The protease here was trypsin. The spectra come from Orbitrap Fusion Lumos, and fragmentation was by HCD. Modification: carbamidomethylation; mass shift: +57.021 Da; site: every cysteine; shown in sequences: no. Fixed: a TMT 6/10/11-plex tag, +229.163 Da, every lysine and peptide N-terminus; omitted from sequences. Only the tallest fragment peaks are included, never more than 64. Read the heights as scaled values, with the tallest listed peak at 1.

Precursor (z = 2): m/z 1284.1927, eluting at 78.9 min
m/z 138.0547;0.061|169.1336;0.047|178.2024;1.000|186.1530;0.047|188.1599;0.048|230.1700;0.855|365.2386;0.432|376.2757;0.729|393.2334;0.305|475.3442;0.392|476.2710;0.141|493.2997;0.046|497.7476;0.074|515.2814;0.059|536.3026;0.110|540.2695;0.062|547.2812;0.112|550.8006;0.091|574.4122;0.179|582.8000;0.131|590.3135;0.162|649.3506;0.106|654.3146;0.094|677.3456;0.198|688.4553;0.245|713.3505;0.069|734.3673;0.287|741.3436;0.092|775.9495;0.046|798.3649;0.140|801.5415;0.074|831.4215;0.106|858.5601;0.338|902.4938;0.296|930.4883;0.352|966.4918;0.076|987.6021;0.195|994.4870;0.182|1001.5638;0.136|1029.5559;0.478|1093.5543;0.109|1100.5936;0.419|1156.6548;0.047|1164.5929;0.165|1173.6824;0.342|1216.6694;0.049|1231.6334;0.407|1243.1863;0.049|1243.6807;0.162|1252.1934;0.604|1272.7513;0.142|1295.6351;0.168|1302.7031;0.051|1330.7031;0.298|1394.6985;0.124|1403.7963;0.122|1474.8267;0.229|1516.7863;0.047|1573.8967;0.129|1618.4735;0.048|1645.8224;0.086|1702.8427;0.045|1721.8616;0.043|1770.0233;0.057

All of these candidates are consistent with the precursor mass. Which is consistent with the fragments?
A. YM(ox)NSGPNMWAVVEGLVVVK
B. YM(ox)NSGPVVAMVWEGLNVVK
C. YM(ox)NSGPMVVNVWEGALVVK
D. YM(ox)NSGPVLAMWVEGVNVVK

(B)
Matches among the b and y ions: 9 for A, 23 for B, 9 for C and 12 for D.

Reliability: confident
Fragment matches: 376.2757 = y1; 475.3442 = y2; 574.4122 = y3; 688.4553 = y4; 801.5415 = y5; 858.5601 = y6; 987.6021 = y7; 1173.6824 = y8; 1272.7513 = y9; 1403.7963 = y10; 1474.8267 = y11; 1573.8967 = y12; 1770.0233 = y14; 393.2334 = b1; 540.2695 = b2; 654.3146 = b3; 741.3436 = b4; 798.3649 = b5; 994.4870 = b7; 1093.5543 = b8; 1164.5929 = b9; 1295.6351 = b10; 1394.6985 = b11; 1156.6548 = y8-NH3; 476.2710 = b2-CH4SO; 590.3135 = b3-CH4SO; 677.3456 = b4-CH4SO; 734.3673 = b5-CH4SO; 831.4215 = b6-CH4SO; 930.4883 = b7-CH4SO; 1029.5559 = b8-CH4SO; 1100.5936 = b9-CH4SO; 1231.6334 = b10-CH4SO; 1330.7031 = b11-CH4SO; 1516.7863 = b12-CH4SO; 1645.8224 = b13-CH4SO; 1702.8427 = b14-CH4SO; 365.2386 = a1; 713.3505 = a4; 966.4918 = a7; 1252.1934 = precursor-CH4SO 2+; 230.1700 = whole tag